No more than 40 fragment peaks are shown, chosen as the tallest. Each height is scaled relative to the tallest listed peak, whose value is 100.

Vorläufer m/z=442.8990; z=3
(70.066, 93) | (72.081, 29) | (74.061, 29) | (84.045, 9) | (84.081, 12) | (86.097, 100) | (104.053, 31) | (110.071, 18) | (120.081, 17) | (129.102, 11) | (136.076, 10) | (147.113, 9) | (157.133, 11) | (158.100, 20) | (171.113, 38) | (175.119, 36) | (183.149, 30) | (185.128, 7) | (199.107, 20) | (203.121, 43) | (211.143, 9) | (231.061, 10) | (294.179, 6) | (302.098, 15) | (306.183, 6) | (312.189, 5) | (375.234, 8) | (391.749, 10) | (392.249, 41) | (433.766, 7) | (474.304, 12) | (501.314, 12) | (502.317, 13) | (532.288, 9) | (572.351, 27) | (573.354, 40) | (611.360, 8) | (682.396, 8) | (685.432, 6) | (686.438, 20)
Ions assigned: 175.119 [y1 +R], 375.234 [y3 +VT], 474.304 [y4 +V], 611.360 [y5 +H], 306.183 [y5 2+], 682.396 [y6 +A], 433.766 [y8 2+ +AL], 203.121 [a2], 302.098 [int(DDA)], 72.081 [immonium V], 74.061 [immonium T], 86.097 [immonium L/I], 104.053 [immonium M], 110.071 [immonium H]
Proposed sequence: MVDDALAHVVTR
Conf.: near certain, 99%
Alternative assignments: none in contention
Mods: none | Calculated monoisotopic mass: 1325.6762 Da | Mass error: -0.8 ppm | Matched intensity: 41% | Backbone bonds with an ion: 6 of 11 | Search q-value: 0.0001 | Observed mass: 1325.675 Da
Likely co-fragmented peptide: TPLANLVR, 2+, precursor 442.27. Ions: 199.107 [b2], 312.189 [b3], 501.314 [y4], 572.351 [y5], 685.432 [y6]

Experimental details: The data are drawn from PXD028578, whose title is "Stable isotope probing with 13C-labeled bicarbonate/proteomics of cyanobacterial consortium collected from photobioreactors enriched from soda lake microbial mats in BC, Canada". Protease for the digest: trypsin. Tandem mass spectra were obtained on Q Exactive by means of HCD fragmentation.